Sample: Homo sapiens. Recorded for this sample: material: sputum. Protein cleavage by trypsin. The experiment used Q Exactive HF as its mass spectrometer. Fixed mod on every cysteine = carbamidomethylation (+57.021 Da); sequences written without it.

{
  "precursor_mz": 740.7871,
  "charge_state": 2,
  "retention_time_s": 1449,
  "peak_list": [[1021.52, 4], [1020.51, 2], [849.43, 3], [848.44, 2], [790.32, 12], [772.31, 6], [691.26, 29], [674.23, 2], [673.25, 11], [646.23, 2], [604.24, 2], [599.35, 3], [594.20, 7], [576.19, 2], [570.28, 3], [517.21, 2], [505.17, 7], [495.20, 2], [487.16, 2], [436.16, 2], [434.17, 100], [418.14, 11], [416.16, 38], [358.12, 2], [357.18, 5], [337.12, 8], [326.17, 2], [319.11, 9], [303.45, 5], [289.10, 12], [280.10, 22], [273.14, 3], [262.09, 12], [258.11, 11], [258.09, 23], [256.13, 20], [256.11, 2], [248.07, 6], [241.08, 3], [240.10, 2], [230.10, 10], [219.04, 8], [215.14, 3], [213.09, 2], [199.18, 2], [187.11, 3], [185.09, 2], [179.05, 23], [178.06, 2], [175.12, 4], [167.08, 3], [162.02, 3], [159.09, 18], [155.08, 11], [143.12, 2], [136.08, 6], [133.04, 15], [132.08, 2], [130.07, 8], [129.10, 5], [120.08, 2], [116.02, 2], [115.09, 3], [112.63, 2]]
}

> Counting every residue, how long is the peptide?
Residue count: 12.

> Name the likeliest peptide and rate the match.
1. WSCQEVPCPGTC (firm, 99%)

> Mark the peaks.
434.17 -> y4; 416.16 -> y4-H2O; 691.26 -> b5; 179.05 -> y1; 258.09 -> int PC; 280.10 -> y2; 256.13 -> int PGT; 159.09 -> immonium W; 133.04 -> immonium C(cam); 790.32 -> b6; 289.10 -> int CQ; 262.09 -> y2-H2O; 155.08 -> int PG; 418.14 -> int CQE; 258.11 -> int QE; 673.25 -> b5-H2O; 230.10 -> int PC-CO; 319.11 -> y3-H2O; 337.12 -> y3; 505.17 -> int SCQE; 594.20 -> y5; 772.31 -> b6-H2O; 248.07 -> int SC; 357.18 -> int QEV; 674.23 -> b5-NH3; 517.21 -> int CQEV; 256.11 -> b2-H2O; 576.19 -> y5-H2O; 240.10 -> int QE-H2O; 326.17 -> int EVP

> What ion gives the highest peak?
You are looking at y4 at m/z 434.17, which corresponds to the last 4 residues (PGTC), charge 1+.